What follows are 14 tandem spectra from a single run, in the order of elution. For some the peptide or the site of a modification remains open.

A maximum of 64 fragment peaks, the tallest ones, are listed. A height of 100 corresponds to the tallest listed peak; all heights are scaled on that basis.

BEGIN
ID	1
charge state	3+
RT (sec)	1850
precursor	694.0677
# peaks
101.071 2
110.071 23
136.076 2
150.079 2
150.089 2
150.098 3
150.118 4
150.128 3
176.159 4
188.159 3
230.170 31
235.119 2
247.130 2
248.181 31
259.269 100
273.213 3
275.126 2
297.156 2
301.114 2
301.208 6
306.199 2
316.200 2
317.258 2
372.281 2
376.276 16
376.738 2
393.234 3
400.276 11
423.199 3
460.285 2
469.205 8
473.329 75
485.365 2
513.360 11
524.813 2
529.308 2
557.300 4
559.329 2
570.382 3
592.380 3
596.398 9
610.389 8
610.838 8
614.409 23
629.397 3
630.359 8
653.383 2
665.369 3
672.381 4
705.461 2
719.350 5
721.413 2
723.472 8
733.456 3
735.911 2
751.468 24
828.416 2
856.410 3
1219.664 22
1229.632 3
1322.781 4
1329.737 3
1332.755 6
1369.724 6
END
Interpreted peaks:
376.276: y1
473.329: y2
610.389: y3
301.208: b1
400.276: b2
513.360: b3
614.409: b4
751.468: b5
460.285: b7(2+)
1219.664: b10
1332.755: b11
592.380: y3-H2O
596.398: b4-H2O
733.456: b5-H2O
273.213: a1
372.281: a2
485.365: a3
723.472: a5
235.119: int. HP
247.130: int. HH-CO
275.126: int. HH
297.156: int. PAQ
301.114: int. QGD
423.199: int. GDLH
469.205: int. PAQGD
101.071: imm. Q
110.071: imm. H
230.170: cleaved tag
ID: (tmt)-AVLTHPAQGDLHHPK(tmt) as its M+1 isotope
How sure: 99%
Monoisotopic mass: 2078.1791 Da
Stretches of unproven order: P6-A7, Q8-D10

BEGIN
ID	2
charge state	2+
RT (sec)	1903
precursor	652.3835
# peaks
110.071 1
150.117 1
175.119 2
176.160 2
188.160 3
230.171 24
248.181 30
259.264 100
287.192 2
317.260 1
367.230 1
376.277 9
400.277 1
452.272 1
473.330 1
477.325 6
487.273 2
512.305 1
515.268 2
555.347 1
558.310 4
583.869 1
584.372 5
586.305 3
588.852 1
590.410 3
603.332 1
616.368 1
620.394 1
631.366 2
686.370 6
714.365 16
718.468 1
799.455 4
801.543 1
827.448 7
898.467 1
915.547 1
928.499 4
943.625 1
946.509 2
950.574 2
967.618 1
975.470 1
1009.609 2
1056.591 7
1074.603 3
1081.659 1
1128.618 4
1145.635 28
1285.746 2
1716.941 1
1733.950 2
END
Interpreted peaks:
376.277: y1
477.325: y2
590.410: y3
718.468: y4
515.268: b3
586.305: b4
714.365: b5
827.448: b6
928.499: b7
487.273: a3
558.310: a4
686.370: a5
799.455: a6
230.171: cleaved tag
ID: (tmt)-Q(-nh3)SSAQITK(tmt)
How sure: 60%
Other possibilities: (tmt)-QSSAQ(-nh3)ITK(tmt) (prob. 10%); anything else (prob. 30%)

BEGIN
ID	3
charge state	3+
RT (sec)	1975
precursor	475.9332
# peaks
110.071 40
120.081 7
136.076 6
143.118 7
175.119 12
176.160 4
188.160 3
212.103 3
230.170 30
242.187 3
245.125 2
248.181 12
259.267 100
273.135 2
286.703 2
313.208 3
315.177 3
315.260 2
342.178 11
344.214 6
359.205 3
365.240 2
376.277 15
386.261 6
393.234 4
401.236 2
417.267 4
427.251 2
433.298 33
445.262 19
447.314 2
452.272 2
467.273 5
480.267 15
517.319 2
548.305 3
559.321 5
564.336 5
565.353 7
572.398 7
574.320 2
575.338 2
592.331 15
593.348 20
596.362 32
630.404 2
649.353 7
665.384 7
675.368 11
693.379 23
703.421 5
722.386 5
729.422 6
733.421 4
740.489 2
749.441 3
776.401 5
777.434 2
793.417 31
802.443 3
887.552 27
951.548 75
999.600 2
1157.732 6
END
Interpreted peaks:
376.277: y1
433.298: y2
596.362: y3
733.421: y4
344.214: b1
445.262: b2
592.331: b3
693.379: b4
427.251: b2-H2O
574.320: b3-H2O
675.368: b4-H2O
417.267: a2
564.336: a3
665.384: a4
110.071: imm. H
120.081: imm. F
136.076: imm. Y
230.170: cleaved tag
ID: (tmt)-NTFTHYGK(tmt)
How sure: 99%
Monoisotopic mass: 1424.7818 Da
Stretches of unproven order: none

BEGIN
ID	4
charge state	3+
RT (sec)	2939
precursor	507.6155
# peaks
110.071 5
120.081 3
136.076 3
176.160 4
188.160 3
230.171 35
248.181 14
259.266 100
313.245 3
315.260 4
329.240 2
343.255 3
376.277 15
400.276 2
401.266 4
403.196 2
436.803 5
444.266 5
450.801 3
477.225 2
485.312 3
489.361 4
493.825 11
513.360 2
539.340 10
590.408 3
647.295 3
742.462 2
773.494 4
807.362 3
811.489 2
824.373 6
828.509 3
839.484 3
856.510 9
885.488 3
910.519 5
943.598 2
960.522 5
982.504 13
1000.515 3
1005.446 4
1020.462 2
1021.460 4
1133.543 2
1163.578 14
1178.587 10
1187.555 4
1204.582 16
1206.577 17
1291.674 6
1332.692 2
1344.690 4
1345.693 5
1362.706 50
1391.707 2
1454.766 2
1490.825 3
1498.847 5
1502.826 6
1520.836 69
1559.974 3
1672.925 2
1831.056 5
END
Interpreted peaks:
376.277: y1
539.340: y2
1178.587: y9
343.255: b1
400.276: b2
513.360: b3
982.504: b8
315.260: a1
1520.836: prec
136.076: imm. Y
230.171: cleaved tag
ID: (tmt)-IGLASSSDYK(tmt) with a sodium ion in place of a proton (+21.982 Da); the site is not settled
How sure: 40%
Other possibilities: anything else (prob. 60%)

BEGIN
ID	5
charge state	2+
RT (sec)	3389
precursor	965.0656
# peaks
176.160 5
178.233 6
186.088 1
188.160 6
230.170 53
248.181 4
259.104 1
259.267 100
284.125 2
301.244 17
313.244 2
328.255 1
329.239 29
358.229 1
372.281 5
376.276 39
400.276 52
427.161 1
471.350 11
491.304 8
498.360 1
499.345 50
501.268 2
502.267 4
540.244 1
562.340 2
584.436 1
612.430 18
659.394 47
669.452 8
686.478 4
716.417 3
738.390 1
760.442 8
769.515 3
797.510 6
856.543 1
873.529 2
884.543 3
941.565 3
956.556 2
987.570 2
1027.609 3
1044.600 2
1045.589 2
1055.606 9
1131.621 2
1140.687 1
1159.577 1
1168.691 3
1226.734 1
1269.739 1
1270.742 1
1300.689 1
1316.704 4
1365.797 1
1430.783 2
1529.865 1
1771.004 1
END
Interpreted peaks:
376.276: y1
491.304: y2
562.340: y3
659.394: y4
760.442: y5
873.529: y6
987.570: y7
1044.600: y8
1131.621: y9
1316.704: y11
329.239: b1
400.276: b2
499.345: b3
612.430: b4
669.452: b5
797.510: b6
884.543: b7
941.565: b8
1055.606: b9
1168.691: b10
1269.739: b11
301.244: a1
372.281: a2
471.350: a3
584.436: a4
769.515: a6
856.543: a7
1027.609: a9
186.088: int. GQ
259.104: int. SGN
284.125: int. PAD
230.170: cleaved tag
1270.742: b11 isotope
ID: (tmt)-VAVIGQSGNLTPADK(tmt) as its M+1 isotope
How sure: 99%
Monoisotopic mass: 1927.1144 Da
Stretches of unproven order: none

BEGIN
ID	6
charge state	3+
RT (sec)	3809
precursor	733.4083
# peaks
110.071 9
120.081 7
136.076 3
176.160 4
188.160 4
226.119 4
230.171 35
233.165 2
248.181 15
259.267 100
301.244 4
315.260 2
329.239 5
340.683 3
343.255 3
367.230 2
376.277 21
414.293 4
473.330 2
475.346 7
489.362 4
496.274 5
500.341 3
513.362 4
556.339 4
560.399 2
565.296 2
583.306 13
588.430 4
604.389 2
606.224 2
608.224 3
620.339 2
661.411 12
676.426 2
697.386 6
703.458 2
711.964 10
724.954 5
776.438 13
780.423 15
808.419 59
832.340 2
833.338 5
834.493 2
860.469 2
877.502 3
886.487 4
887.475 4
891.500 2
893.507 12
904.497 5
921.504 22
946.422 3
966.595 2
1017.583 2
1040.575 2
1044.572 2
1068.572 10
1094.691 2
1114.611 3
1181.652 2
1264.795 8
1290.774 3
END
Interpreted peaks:
376.277: y1
475.346: y2
604.389: y3
661.411: y4
776.438: y5
904.497: y6
1017.583: y7
367.230: b1
496.274: b2
583.306: b3
340.683: b4(2+)
808.419: b5
921.504: b6
1068.572: b7
1181.652: b8
886.487: y6-H2O
887.475: y6-NH3
565.296: b3-H2O
780.423: a5
893.507: a6
1040.575: a7
110.071: imm. H
120.081: imm. F
230.171: cleaved tag
ID: (tmt)-HESPQIFIIQN(deam)GEVK(tmt)
How sure: 99%
Monoisotopic mass: 2197.2149 Da
Stretches of unproven order: none

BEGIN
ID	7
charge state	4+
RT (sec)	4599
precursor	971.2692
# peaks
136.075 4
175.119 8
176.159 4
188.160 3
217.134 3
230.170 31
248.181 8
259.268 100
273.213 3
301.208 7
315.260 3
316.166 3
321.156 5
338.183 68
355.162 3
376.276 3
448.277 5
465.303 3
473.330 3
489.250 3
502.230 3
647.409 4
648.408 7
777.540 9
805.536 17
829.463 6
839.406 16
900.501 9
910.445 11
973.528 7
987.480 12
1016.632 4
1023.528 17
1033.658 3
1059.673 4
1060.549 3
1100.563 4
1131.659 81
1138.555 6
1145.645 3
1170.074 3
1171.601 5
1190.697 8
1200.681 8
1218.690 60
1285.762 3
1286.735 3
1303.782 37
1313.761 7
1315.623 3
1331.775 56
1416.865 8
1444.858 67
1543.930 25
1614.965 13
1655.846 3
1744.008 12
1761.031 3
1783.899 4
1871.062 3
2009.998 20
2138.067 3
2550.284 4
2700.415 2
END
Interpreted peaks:
175.119: y1
338.183: y2
839.406: y7
910.445: y8
1023.528: y9
1138.555: y10
1655.846: y12
1783.899: y13
2009.998: y15
2138.067: y16
2550.284: y20
301.208: b1
448.277: b2
805.536: b3
1016.632: b5
1131.659: b6
1218.690: b7
1331.775: b8
1444.858: b9
1543.930: b10
1614.965: b11
1744.008: b12
321.156: y2-NH3
1200.681: b7-H2O
1313.761: b8-H2O
273.213: a1
777.540: a3
1190.697: a7
1303.782: a8
1416.865: a9
316.166: int. APF
355.162: int. EQP
502.230: int. PFAAD
987.480: int. PEQC(cam)K(tmt)D
136.075: imm. Y
230.170: cleaved tag
ID: (tmt)-AFK(tmt)PNDSILVAEQPEQC(cam)K(tmt)DIAPFAADYR as its M+1 isotope
How sure: 98%
Monoisotopic mass: 3880.0438 Da
Stretches of unproven order: P4-N5, P14-E15, C17-K18, P22-D26

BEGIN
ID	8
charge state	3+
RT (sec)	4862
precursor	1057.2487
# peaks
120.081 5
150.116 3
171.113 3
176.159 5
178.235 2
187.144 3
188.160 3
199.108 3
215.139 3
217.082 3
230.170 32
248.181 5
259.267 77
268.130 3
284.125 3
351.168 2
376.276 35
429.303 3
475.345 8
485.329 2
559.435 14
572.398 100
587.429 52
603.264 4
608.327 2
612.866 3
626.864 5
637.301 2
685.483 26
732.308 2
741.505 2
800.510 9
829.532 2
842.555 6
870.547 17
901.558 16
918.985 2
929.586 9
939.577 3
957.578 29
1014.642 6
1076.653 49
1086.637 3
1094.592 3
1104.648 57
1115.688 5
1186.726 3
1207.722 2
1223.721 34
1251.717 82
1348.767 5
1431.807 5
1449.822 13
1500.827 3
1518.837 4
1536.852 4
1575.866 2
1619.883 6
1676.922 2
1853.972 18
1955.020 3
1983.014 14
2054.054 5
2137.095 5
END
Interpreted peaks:
376.276: y1
475.345: y2
572.398: y3
685.483: y4
800.510: y5
901.558: y6
1014.642: y7
1115.688: y8
1186.726: y9
587.429: b1
741.505: b3
870.547: b4
957.578: b5
1104.648: b6
1251.717: b7
1348.767: b8
1449.822: b9
1536.852: b10
1853.972: b13
1983.014: b14
2054.054: b15
939.577: b5-H2O
1086.637: b6-H2O
1431.807: b9-H2O
1518.837: b10-H2O
1619.883: b11-H2O
918.985: b13-NH3(2+)
2137.095: b16-H2O
559.435: a1
842.555: a4
929.586: a5
1076.653: a6
1223.721: a7
1955.020: a14
171.113: int. PT-CO
187.144: int. TL-CO
199.108: int. PT
215.139: int. TL
217.082: int. ES
284.125: int. PGE
603.264: int. PTSTTD
120.081: imm. F
230.170: cleaved tag
ID: (tmt)-K(tmt)PGESFFPTSTTDEATLTDIPVK(tmt) as its M+1 isotope
How sure: 99%
Monoisotopic mass: 3167.7210 Da
Stretches of unproven order: P2-G3, T11-D13

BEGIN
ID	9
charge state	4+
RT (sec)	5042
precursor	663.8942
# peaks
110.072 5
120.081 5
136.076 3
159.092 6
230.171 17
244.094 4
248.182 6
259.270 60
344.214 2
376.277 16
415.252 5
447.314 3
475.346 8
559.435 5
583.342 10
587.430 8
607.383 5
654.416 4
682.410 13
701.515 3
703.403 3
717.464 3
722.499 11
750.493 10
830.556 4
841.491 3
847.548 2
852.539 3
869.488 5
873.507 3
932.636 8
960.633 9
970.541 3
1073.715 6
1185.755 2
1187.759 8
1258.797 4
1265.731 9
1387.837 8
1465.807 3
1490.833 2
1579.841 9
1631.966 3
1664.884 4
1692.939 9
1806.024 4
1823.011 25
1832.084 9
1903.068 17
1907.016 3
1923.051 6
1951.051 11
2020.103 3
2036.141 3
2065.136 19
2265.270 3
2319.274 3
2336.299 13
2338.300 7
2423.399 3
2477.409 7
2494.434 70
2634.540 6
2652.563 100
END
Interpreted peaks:
376.277: y1
475.346: y2
701.515: y4
830.556: y5
1265.731: y9
1465.807: y11
1579.841: y12
1692.939: y13
1806.024: y14
1903.068: y15
587.430: b1
750.493: b2
847.548: b3
960.633: b4
1073.715: b5
1187.759: b6
1258.797: b7
1387.837: b8
1823.011: b12
2065.136: b14
559.435: a1
722.499: a2
932.636: a4
2652.563: prec
136.076: imm. Y
230.171: cleaved tag
ID: (tmt)-K(tmt)YPLLNAEIQGDELIVK(tmt) plus a sodium ion in place of a proton (+21.982 Da), site not determined
How sure: 90%

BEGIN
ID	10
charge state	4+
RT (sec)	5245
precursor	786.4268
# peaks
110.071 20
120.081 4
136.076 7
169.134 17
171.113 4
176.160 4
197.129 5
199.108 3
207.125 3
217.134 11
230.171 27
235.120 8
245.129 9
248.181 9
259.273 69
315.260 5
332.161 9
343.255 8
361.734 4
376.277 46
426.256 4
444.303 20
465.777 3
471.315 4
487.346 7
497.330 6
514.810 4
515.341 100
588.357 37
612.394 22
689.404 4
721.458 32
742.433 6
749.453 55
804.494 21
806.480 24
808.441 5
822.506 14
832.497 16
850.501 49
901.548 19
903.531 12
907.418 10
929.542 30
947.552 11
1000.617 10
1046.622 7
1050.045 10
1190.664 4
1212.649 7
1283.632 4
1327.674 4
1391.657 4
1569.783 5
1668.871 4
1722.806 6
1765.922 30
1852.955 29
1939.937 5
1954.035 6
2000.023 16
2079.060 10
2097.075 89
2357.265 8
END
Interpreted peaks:
376.277: y1
588.357: y3
689.404: y4
1190.664: y8
1327.674: y9
1668.871: y12
1765.922: y13
1852.955: y14
2000.023: y15
2097.075: y16
343.255: b1
444.303: b2
515.341: b3
612.394: b4
749.453: b5
850.501: b6
947.552: b7
1046.622: b8
2079.060: y16-H2O
497.330: b3-H2O
832.497: b6-H2O
929.542: b7-H2O
514.810: b8-H2O(2+)
315.260: a1
487.346: a3
721.458: a5
822.506: a6
169.134: int. PV-CO
171.113: int. TP-CO
197.129: int. PV
199.108: int. TP
207.125: int. PH-CO
217.134: int. PF-CO
235.120: int. PH
245.129: int. PF
332.161: int. PFS
110.071: imm. H
120.081: imm. F
136.076: imm. Y
230.171: cleaved tag
ID: (tmt)-ITAPHTPVPFSPVLEDQYLPTPDK(tmt) + a sodium ion in place of a proton (+21.982 Da) (site open)
How sure: 90%

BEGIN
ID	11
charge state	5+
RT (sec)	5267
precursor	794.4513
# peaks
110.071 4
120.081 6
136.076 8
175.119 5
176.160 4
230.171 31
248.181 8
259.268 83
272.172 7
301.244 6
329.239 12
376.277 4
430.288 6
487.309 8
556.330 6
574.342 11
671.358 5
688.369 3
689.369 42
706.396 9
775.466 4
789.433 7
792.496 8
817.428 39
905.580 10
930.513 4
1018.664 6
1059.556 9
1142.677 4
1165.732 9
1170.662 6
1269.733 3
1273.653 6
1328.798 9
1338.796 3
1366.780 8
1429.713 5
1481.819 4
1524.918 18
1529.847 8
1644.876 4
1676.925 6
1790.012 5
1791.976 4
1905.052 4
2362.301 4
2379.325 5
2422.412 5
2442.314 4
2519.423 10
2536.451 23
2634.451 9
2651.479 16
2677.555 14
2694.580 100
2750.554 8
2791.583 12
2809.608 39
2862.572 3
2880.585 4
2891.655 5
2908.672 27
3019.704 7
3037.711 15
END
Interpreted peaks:
175.119: y1
272.172: y2
792.496: y4
905.580: y5
1018.664: y6
1165.732: y7
1328.798: y8
1524.918: y10
2694.580: y18
2809.608: y19
2908.672: y20
3037.711: y21
329.239: b1
430.288: b2
487.309: b3
574.342: b4
689.369: b5
817.428: b6
930.513: b7
1059.556: b8
1273.653: b10
775.466: y4-NH3
2677.555: y18-NH3
1338.796: y18-H2O(2+)
2791.583: y19-H2O
2891.655: y20-NH3
3019.704: y21-H2O
556.330: b4-H2O
671.358: b5-H2O
301.244: a1
789.433: a6
120.081: imm. F
136.076: imm. Y
230.171: cleaved tag
ID: (tmt)-VTGSDQIEVN(deam)GLK(tmt)VEREEPVYFLLYK(tmt)PR as its M+1 isotope
How sure: 90%
Monoisotopic mass: 3966.2075 Da
Stretches of unproven order: G11-E18, P19-V20, Y25-K26

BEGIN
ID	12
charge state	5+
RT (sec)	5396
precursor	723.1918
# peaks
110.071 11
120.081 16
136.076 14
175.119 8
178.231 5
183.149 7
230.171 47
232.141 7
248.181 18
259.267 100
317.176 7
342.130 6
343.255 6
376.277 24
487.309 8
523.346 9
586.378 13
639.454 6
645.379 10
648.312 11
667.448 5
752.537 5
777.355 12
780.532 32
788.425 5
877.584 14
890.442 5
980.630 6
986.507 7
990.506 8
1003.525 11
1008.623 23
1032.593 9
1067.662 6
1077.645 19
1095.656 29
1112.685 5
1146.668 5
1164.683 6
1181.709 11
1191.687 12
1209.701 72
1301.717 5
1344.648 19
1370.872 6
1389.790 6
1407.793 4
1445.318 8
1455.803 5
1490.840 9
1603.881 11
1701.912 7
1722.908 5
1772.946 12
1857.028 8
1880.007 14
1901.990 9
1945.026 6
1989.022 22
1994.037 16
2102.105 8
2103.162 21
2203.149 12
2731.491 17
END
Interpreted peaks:
175.119: y1
232.141: y2
648.312: y5
777.355: y6
890.442: y7
1003.525: y8
1344.648: y11
1701.912: y12
1772.946: y13
1901.990: y14
1989.022: y15
2102.105: y16
2203.149: y17
667.448: b4
780.532: b5
877.584: b6
1008.623: b7
1095.656: b8
1209.701: b9
1407.793: b11
1077.645: b8-H2O
1191.687: b9-H2O
1389.790: b11-H2O
1490.840: b12-H2O
639.454: a4
752.537: a5
980.630: a7
1067.662: a8
1181.709: a9
342.130: int. PED
645.379: int. SEAK(tmt)
230.171: cleaved tag
ID: (tmt)-RPAILPMSNPTTLSEAK(tmt)PEDLIEWTEGR as its M+2 isotope
How sure: 99%
Monoisotopic mass: 3608.9278 Da
Stretches of unproven order: R1-I4, P10-T11, P18-D20, W24-E26

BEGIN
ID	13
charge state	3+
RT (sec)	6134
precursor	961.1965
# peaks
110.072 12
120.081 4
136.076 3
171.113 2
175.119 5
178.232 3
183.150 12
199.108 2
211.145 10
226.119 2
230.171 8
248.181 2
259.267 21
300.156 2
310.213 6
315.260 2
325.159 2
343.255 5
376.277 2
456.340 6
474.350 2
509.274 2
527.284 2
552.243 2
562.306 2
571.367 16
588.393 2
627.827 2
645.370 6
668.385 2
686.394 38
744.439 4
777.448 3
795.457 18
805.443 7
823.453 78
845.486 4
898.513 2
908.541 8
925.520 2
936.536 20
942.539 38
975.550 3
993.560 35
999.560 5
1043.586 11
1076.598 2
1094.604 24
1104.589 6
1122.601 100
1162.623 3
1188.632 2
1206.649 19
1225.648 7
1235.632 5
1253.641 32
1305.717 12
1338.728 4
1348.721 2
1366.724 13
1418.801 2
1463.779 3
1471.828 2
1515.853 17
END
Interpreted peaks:
175.119: y1
645.370: y6
744.439: y7
845.486: y8
942.539: y9
1043.586: y10
1206.649: y11
1305.717: y12
1418.801: y13
1515.853: y14
343.255: b1
456.340: b2
571.367: b3
686.394: b4
823.453: b5
936.536: b6
993.560: b7
1122.601: b8
1253.641: b9
1366.724: b10
1463.779: b11
925.520: y9-NH3
1188.632: y11-H2O
668.385: b4-H2O
805.443: b5-H2O
975.550: b7-H2O
1104.589: b8-H2O
1235.632: b9-H2O
1348.721: b10-H2O
315.260: a1
795.457: a5
908.541: a6
1094.604: a8
1225.648: a9
1338.728: a10
171.113: int. LG
183.150: int. LP-CO
199.108: int. TP
211.145: int. LP
300.156: int. LGE
310.213: int. PIV
527.284: int. PTVGTA
110.072: imm. H
136.076: imm. Y
230.171: cleaved tag
ID: (tmt)-LLN(deam)DHLGEMLPIVYTPTVGTAIQR
How sure: 99%
Monoisotopic mass: 2880.5622 Da
Stretches of unproven order: G19-Q23

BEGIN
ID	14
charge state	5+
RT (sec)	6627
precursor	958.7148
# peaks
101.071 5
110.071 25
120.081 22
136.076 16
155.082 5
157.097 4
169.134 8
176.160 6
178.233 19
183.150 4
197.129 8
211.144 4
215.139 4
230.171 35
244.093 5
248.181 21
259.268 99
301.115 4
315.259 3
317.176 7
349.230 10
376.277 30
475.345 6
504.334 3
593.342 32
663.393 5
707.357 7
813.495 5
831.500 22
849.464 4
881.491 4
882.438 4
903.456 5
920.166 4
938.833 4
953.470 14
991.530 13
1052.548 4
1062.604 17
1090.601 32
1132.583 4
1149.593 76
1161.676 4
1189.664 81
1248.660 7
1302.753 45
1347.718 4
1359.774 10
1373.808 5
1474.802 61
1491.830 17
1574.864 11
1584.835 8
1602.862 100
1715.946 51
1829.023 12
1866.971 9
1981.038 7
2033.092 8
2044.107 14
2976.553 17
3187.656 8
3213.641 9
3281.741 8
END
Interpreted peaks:
593.342: y5
882.438: y8
953.470: y9
1052.548: y10
1149.593: y11
1248.660: y12
1347.718: y13
831.500: b3
991.530: b4
1090.601: b5
1189.664: b6
1302.753: b7
1359.774: b8
1474.802: b9
1602.862: b10
1715.946: b11
1829.023: b12
2976.553: b23
813.495: b3-H2O
849.464: b11-H2O(2+)
1062.604: a5
1161.676: a6
1574.864: a10
169.134: int. VP-CO
197.129: int. VP
215.139: int. LT
244.093: int. DQ
301.115: int. GDQ
101.071: imm. Q
110.071: imm. H
120.081: imm. F
136.076: imm. Y
230.171: cleaved tag
ID: (tmt)-K(tmt)EDC(cam)VVIGDQLLTDVLGGNRN(deam)GYHTILVVPVASSDGFITR as its M+2 isotope
How sure: 70%
Other possibilities: (tmt)-K(tmt)EDC(cam)VVIGDQLLTDVLGGN(deam)RNGYHTILVVPVASSDGFITR as its M+2 isotope (prob. 15%)

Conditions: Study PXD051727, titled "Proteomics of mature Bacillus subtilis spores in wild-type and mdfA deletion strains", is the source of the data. In terms of species, the sample is from Bacillus subtilis PY79. Spores lysed in 8 M urea, reduced with TCEP, alkylated with chloroacetamide, digested with LysC and trypsin, C18 desalted, TMT10plex labelled, high-pH reversed-phase fractionated into 8 fractions; nano-UPLC C18 with Orbitrap Fusion Lumos HCD data-dependent acquisition. Protein digestion was performed with trypsin.